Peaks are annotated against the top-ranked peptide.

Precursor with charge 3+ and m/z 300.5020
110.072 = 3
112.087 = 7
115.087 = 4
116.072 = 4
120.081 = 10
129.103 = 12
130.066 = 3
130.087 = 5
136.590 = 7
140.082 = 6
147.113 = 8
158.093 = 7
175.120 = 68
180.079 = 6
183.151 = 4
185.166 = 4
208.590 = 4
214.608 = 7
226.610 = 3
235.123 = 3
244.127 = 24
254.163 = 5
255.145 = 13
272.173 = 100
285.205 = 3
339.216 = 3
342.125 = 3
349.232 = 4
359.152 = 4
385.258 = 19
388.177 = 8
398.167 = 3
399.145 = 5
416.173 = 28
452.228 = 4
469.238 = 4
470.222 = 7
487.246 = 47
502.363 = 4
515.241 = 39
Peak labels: y1 175.120, y2 272.173, y2++ 136.590, y3 385.258, y6++ 349.232, b2 359.152, b2++ 180.079, b3 416.173, b3++ 208.590, b4 515.241, y1-NH3 158.093, y2-H2O 254.163, y2-NH3 255.145, b2-NH3 342.125, b3-H2O 398.167, b3-NH3 399.145, a3 388.177, a4 487.246, imm R-NH3 112.087
Peptide call: [Acetyl]-C[Carbamidomethyl]RGVLPR [fairly confident]
Mods: acetylation on the N-terminus and carbamidomethylation on C1
Chemical formula: C37H66N14O10S
Monoisotopic mass: 898.4807 Da
Share of listed intensity explained: 75%
Backbone bonds with an ion: 6 of 6
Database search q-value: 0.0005
Source protein: Laminin subunit beta-3 (LAMB3, Q13751)
Position in protein: 818-824
Residues whose order the peaks leave open: none

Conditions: Species of origin: Homo sapiens. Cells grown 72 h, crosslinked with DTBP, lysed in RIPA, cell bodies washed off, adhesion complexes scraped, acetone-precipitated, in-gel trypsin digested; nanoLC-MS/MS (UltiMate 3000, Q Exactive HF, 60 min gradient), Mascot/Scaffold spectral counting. Sample details: material: integrin adhesion complexes from keratinocytes; time: 72 h culture; extract: DTBP-crosslinked integrin adhesion complex isolation, in-gel trypsin digestion. Protease for the digest: trypsin. These spectra were measured on Q Exactive HF.